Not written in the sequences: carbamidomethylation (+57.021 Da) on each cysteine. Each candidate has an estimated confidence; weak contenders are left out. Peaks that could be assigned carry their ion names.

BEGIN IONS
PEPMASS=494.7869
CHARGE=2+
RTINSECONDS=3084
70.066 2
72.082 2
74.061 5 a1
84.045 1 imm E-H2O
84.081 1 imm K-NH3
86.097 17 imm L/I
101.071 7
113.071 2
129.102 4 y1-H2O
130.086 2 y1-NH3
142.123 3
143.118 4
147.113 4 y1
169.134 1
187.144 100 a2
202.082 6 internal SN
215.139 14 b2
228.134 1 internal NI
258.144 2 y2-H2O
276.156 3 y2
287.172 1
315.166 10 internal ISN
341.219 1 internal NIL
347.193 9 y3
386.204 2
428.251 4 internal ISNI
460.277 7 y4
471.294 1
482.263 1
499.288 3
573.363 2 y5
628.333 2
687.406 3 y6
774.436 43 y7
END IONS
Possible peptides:
1) TISNILAEK 0.99
Monoisotopic mass: 987.5601 Da
Precursor mass error: -0.8 ppm
Intensity explained: 89%
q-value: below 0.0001
Measured neutral mass: 987.559 Da
Residues whose order the peaks leave open: T1-I2

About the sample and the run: Organism: Methylocystis hydrogenophila. The study tests whether the type IIa methanotroph Methylocystis sp. strain SC2 can use hydrogen together with methane to raise biomass and protein yield. Cultures were grown at different CH4/O2 ratios with or without added H2, and their proteomes were compared by label-free proteomics. Sample details: strain: SC2; material: cells. The peptides come from proteins digested with trypsin. Which instrument? Q Exactive.